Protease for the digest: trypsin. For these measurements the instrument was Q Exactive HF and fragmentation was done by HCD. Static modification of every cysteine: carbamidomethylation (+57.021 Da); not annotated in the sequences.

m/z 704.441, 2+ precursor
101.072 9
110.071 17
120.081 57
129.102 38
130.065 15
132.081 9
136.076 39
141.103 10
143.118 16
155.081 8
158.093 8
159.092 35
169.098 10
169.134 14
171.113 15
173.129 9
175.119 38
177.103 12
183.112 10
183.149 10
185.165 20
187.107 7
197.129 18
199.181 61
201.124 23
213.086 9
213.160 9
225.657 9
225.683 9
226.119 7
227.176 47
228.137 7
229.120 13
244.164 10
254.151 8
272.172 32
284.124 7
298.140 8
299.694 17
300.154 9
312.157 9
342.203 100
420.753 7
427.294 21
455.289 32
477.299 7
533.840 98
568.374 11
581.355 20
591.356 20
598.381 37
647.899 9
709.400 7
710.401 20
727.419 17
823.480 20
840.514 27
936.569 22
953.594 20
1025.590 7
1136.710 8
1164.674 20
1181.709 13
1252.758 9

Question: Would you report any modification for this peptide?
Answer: No, none to report.

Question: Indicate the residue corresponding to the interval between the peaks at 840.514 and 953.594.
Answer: The distance between the peaks is 113.080, which fits the residue mass of leucine or isoleucine (L/I), 113.084.

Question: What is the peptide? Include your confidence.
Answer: LLDILLEGLRPR
ID confidence: 0.99

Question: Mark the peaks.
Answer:
143.118: internal GL-CO
158.093: y1-NH3
171.113: internal GL
175.119: y1
199.181: a2
201.124: internal LD-CO
227.176: b2
229.120: internal LD
272.172: y2
300.154: internal LEG
342.203: b3
420.753: y7²⁺
427.294: a4
455.289: b4
477.299: y8²⁺
533.840: y9²⁺
568.374: b5
581.355: y5-NH3
591.356: y10²⁺
598.381: y5
647.899: y11²⁺
710.401: y6-NH3
727.419: y6
823.480: y7-NH3
840.514: y7
936.569: y8-NH3
953.594: y8
1136.710: b10
1164.674: y10-NH3
1181.709: y10